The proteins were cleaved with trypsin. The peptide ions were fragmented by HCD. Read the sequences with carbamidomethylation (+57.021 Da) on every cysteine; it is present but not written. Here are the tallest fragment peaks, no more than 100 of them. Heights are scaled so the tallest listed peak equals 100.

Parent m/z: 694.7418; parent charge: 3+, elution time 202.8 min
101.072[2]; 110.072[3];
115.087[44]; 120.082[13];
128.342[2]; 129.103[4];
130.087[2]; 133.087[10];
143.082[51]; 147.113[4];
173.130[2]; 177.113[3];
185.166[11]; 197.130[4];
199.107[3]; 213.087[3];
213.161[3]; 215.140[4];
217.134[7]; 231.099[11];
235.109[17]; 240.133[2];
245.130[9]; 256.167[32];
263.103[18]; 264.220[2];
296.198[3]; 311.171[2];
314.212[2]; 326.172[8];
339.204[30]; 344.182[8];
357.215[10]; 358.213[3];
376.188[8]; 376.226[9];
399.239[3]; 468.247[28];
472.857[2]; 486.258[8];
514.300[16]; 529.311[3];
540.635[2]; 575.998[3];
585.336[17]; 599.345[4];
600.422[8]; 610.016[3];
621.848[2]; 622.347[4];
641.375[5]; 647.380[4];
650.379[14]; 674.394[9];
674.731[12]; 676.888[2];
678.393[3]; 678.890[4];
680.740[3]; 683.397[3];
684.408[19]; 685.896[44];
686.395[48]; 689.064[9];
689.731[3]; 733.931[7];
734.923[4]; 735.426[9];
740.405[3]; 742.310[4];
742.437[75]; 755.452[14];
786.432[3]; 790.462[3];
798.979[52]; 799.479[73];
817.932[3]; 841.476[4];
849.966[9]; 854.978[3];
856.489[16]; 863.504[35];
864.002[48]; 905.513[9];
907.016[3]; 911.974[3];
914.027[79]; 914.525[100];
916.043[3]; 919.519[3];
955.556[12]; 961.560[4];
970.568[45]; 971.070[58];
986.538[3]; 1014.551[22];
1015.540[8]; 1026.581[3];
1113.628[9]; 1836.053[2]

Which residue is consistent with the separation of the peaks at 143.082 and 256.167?
gap=113.085; residue=leucine or isoleucine (L/I); residue mass=113.084

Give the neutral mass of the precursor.
Mass (neutral) 2081.204 Da, computed as (m/z − 1.00728) × 3.

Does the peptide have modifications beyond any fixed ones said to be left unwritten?
Yes. To report: carbamylation on the N-terminus.

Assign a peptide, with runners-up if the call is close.
[+43.0058]-VLTEIIASRTPEELRAIK (99%)

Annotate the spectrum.
914.525  y16^2 iso1
914.027  y16^2
742.437  y13^2
799.479  y14^2 iso1
971.070  y17^2 iso1
798.979  y14^2
143.082  b1
686.395  y12^2 iso1
864.002  y15^2 iso1
970.568  y17^2
685.896  y12^2
115.087  a1
863.504  y15^2
256.167  b2
339.204  b3-H2O
468.247  b4-H2O
650.379  y11^2
955.556  y8
231.099  TE internal
357.215  b3
689.064  p-NH3^3
905.513  y16-NH3^2
344.182  LTE internal
486.258  b4
326.172  LTE-H2O internal
600.422  y5
733.931  y13-NH3^2
641.375  y11-H2O^2
147.113  y1
215.140  LT internal
129.103  y1-H2O
599.345  b5
197.130  LT-H2O internal
841.476  y7-NH3
961.560  y17-H2O^2
647.380  y17^3
790.462  y14-NH3^2
213.087  TE-H2O internal
399.239  ELR internal
199.107  TP internal
676.888  y12-H2O^2
314.212  y3-NH3
130.087  y1-NH3